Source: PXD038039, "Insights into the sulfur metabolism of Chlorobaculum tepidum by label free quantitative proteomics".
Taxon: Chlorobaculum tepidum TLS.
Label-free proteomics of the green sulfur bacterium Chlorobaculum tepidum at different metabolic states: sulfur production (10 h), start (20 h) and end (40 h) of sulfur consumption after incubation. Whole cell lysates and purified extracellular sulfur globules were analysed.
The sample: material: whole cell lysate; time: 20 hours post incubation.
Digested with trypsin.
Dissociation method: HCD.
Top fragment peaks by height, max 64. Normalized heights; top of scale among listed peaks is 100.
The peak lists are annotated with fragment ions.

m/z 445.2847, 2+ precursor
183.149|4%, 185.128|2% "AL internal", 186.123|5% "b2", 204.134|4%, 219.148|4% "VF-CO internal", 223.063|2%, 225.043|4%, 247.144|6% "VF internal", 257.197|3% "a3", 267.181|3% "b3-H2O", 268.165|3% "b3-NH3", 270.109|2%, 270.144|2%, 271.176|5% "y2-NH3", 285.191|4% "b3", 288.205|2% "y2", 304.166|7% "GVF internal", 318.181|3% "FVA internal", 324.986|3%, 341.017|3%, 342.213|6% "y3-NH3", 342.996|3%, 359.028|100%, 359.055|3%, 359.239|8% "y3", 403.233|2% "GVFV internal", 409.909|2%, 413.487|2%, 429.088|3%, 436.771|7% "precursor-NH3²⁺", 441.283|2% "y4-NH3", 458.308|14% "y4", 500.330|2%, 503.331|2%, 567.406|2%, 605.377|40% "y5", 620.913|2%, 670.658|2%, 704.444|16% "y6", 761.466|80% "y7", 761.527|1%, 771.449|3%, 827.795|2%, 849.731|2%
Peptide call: KGVFVALR
Conf.: 99%
Runners-up: none
Calculated monoisotopic mass: 888.5545 Da | Precursor error: +0.4 ppm | Share of listed intensity explained: 59% | Bond coverage: 6 of 7 | Protein match: DUF1015 domain-containing protein (CT0137, Q8KG31) | Organism: Chlorobaculum tepidum | Observed mass: 888.555 Da